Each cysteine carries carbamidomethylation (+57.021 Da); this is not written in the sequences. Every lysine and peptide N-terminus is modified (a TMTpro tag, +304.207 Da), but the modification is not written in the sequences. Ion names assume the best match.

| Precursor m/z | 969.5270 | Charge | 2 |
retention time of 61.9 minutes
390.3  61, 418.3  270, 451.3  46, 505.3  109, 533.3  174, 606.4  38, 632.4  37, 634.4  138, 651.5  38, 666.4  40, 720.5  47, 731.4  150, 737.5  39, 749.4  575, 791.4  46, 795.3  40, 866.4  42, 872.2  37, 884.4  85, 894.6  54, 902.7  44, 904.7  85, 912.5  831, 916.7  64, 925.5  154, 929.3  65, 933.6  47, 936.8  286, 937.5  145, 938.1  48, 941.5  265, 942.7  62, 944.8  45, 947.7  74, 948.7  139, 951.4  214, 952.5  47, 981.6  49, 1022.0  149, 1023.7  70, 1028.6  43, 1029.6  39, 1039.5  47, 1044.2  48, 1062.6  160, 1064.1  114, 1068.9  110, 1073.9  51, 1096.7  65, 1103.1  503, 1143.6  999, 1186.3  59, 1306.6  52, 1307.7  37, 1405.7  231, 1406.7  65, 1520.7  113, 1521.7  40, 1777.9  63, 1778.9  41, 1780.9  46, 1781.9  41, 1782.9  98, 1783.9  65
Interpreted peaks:
y1: 451.3
y4: 666.4
y5: 737.5
y6: 866.4
y8: 1143.6
y9: 1306.6
y10: 1405.7
y11: 1520.7
b1: 418.3
b2: 533.3
b3: 632.4
y5-17: 720.5
b5-17: 941.5
a1: 390.3
a2: 505.3
y9 isotope: 1307.7
y10 isotope: 1406.7
y11 isotope: 1521.7
Candidate sequences:
1. IN(+0.98)VYYNEATGGK, confident, 99%
Molecular formula: C75[13C]14H138N16[15N]4O27
Precursor mass error: +0.2 ppm
Intensity explained: 33%
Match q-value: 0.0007
Source protein: Tubulin beta-4B chain (TUBB4B, P68371)
Species: Homo sapiens
Observed mass: 1937.039 Da
Order not shown by the fragments: Y5-N6, T9-G11

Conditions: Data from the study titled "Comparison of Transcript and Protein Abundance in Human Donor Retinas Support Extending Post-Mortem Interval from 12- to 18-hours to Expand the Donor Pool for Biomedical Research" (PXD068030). The sample material stems from Homo sapiens. Sample conditions: material: retina (macular punch inferior to fovea); mixed in multiplex: post-mortem interval 12 h and 18 h, 7 donors; fraction: high pH fraction 26% acetonitrile. Enzymatic digestion was performed using trypsin. These are CID spectra acquired on Orbitrap Eclipse. Expect fragment mass errors of up to 0.5 m/z.